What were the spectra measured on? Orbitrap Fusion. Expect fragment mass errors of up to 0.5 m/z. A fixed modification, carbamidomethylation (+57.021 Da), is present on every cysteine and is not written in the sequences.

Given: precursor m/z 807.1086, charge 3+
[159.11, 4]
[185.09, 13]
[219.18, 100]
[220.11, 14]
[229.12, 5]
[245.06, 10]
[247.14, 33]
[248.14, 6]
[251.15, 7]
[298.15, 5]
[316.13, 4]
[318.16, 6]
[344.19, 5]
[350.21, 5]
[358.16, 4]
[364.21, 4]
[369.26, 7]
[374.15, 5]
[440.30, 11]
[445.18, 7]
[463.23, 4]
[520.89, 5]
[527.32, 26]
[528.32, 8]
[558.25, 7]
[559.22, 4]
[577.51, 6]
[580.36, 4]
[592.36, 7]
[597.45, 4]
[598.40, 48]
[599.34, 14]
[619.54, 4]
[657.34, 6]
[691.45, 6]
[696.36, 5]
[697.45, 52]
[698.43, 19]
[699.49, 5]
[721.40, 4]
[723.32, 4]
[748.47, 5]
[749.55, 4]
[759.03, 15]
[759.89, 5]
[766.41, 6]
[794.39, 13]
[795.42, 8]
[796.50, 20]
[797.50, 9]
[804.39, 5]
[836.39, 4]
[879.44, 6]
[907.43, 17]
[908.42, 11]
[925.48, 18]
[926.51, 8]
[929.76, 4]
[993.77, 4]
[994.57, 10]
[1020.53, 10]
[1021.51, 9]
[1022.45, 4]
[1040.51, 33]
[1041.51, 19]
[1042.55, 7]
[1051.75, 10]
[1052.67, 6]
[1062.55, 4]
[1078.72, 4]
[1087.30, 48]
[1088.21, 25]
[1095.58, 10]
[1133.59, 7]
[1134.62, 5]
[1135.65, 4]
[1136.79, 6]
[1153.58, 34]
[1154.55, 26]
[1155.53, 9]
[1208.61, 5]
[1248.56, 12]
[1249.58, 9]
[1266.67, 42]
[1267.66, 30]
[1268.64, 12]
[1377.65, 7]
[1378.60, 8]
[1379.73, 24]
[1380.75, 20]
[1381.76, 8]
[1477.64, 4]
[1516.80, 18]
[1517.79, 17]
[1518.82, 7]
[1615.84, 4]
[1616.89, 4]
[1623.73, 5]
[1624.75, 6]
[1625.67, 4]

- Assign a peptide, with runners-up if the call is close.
  FVADEELVHLLLDEVVASAALR[Label:13C(6)15N(4)]
Certainty: 99%

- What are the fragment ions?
  185.09  y1
219.18  a2
229.12  b2-H2O
247.14  b2
298.15  y2
318.16  b3
369.26  y3
440.30  y4
463.23  y9++
527.32  y5
528.32  y5 M+1
580.36  y6-H2O
598.40  y6
599.34  y6 M+1
697.45  y7
698.43  y7 M+1
759.03  y14++
796.50  y8
797.50  y8 M+1
804.39  b7
907.43  y9-H2O
908.42  y9-H2O M+1
925.48  y9
926.51  y9 M+1
929.76  y17++
1040.51  y10 or b9
1051.75  y19++
1087.30  y20++
1136.79  y21++
1153.58  b10 or y11
1266.67  y12 or b11
1379.73  b12 or y13
1516.80  y14
1517.79  y14 M+1
1615.84  y15
1616.89  y15 M+1
1623.73  b14
1624.75  b14 M+1

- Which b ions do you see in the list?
  b2, b3, b7 and b14.

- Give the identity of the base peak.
  m/z 219.18 is identified as a2, representing the first 2 residues (FV), charge 1+, minus CO.

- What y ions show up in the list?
  y1, y2, y3, y4, y5, y6, y7, y8, y9, y14, y15, y17, y19, y20 and y21.

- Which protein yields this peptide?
  Vacuolar protein sorting-associated protein 51 homolog (VPS51, Q9UID3), residues 742 to 763.